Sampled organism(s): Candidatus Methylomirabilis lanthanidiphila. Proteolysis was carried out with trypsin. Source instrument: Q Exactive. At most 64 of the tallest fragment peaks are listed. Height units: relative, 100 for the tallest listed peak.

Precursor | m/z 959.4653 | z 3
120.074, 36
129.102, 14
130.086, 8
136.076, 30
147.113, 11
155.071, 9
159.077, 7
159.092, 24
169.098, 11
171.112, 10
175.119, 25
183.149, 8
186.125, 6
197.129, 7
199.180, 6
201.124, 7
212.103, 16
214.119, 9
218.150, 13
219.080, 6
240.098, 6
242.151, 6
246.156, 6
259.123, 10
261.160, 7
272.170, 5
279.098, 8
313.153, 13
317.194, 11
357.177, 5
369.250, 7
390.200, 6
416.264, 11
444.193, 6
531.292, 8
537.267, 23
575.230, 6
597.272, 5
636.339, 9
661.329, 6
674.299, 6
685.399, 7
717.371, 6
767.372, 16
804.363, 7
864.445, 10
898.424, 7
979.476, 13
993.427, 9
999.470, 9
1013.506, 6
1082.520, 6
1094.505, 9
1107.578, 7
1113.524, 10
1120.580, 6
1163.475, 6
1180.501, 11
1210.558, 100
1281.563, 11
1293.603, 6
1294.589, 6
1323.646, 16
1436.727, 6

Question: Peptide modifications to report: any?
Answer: No, nothing to report.

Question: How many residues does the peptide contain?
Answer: 27 amino acid residues.

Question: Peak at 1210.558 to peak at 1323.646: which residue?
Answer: A gap of 113.088 fits leucine or isoleucine (L/I), residue mass 113.084.

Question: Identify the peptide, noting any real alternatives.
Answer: SMSAGFAGIDNELFILPNTMMVFGDAK
ID confidence: 0.99

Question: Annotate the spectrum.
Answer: 129.102 [y1-H2O], 130.086 [y1-NH3], 147.113 [y1], 201.124 [y2-NH3], 218.150 [y2], 219.080 [b2], 242.151 [int. AGI], 313.153 [int. PNT], 357.177 [int. NEL], 390.200 [y4], 444.193 [int. PNTM], 537.267 [y5], 575.230 [int. PNTMM], 597.272 [y11-NH3 2+], 636.339 [y6], 674.299 [int. PNTMMV], 767.372 [y7], 804.363 [b9-H2O], 898.424 [y8], 999.470 [y9], 1113.524 [y10], 1163.475 [b12-NH3], 1180.501 [b12], 1210.558 [y11], 1293.603 [b13], 1323.646 [y12], 1436.727 [y13]